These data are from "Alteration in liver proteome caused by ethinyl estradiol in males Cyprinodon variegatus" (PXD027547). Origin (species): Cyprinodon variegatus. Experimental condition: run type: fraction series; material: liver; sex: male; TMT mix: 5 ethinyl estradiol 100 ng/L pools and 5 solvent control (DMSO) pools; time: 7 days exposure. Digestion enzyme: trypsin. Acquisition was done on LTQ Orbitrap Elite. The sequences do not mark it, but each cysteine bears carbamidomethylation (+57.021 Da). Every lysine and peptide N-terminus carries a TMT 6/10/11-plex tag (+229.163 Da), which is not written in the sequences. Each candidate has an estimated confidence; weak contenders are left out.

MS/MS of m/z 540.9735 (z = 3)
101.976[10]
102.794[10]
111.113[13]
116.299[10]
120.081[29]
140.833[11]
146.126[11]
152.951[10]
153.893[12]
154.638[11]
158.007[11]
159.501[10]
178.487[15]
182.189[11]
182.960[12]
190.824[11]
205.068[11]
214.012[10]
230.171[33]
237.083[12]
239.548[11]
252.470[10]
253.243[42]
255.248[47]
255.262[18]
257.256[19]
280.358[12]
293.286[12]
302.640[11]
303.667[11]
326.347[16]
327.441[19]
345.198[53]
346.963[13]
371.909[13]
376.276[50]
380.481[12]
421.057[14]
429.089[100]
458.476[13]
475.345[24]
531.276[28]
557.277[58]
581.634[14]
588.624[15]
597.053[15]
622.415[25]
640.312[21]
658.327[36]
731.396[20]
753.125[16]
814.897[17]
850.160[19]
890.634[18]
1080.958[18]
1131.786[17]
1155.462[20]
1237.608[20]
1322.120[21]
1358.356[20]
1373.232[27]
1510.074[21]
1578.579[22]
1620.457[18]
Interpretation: DPDTPIMFVK - 99%
Modifications: only the fixed ones
Monoisotopic mass: 1619.8999 Da
Precursor neutral mass: 1619.899 Da
Stretches of unproven order: P2-D3, P5-M7
Annotated peaks: 376.276 y1 | 475.345 y2 | 622.415 y3 | 345.198 b1 | 557.277 b3 | 658.327 b4 | 640.312 b4-H2O | 120.081 immonium F | 230.171 cleaved tag